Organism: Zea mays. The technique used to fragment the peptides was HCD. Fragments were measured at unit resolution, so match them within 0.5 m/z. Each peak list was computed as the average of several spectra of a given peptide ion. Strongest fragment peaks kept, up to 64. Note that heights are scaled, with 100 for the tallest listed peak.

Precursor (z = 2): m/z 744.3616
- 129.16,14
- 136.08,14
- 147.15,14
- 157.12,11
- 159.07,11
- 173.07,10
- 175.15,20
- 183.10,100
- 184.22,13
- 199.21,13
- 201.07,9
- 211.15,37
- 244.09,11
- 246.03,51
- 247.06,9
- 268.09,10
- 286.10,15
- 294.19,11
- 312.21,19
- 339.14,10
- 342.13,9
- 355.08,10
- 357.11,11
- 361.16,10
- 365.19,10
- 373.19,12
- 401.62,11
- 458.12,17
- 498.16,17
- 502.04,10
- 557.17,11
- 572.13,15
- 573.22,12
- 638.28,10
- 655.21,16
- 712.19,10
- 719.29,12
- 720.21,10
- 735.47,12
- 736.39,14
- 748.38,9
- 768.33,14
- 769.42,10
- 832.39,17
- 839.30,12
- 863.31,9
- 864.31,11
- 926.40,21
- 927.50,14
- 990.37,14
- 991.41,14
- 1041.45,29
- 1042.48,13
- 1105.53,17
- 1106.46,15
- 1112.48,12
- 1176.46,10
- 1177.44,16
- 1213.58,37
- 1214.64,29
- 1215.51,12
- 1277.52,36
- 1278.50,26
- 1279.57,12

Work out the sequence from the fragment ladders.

The uncharged mass of the precursor at m/z 744.3616 (2+) is 1486.709 Da.

y ladder, read from the C-terminal end, beginning with water plus a proton (19.018):
y1 175.15: +156.13 = R
y2 246.03: +70.88 = A
y3 361.16: +115.13 = D
y4 458.12: +96.96 = P
y5 572.13: +114.01 = N
y6 719.29: +147.16 = a mass that would fit F, or M(+15.99)
y7 832.39: +113.10 = L/I
y9 990.37: +157.98 = tentatively A + S, or G + T, order unknown
y10 1105.53: +115.16 = D
y11 1176.46: +70.93 = A
y12 1277.52: +101.06 = T
From the last y ion to the whole peptide (MH+): 210.20 = tentatively L/I + P, order unknown

For the b series, read from the N-terminus and start from a proton (1.007):
b2 211.15: +210.14 = tentatively L/I + P, order unknown
b3 312.21: +101.06 = T
b ion 498.16: +185.95 = tentatively W, or A + D, or E + G, or S + V, order unknown

The steps fix [210.14]TAD[157.98]L[147.16]NPDAR, where a mass stands for residues that they leave open. Mass does not tell L from I, so L stands for either.

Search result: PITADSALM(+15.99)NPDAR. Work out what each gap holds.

PI accounts for the 210.14 gap (calc. 210.137).
SA accounts for the 157.98 gap (calc. 158.069).
M(+15.99) accounts for the 147.16 gap (calc. 147.035).
The peptide's calculated mass is 1486.709 Da.

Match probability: 99%
Matched peaks: y1 +R at 175.15, y2 +A at 246.03, y3 +D at 361.16, y4 +P at 458.12, y5 +N at 572.13, y6 +M(+15.99) at 719.29, y7 +L at 832.39, y9 +SA at 990.37, y10 +D at 1105.53, y11 +A at 1176.46, y12 +T at 1277.52, b2 +PI at 211.15, b3 +T at 312.21, b5 +AD at 498.16, y1-18 at 157.12, b3-18 at 294.19, b4-18 at 365.19, b7-18 at 638.28, a2 at 183.10, a4 at 355.08, a6 at 557.17, p-18^2 at 735.47, y12 13C at 1278.50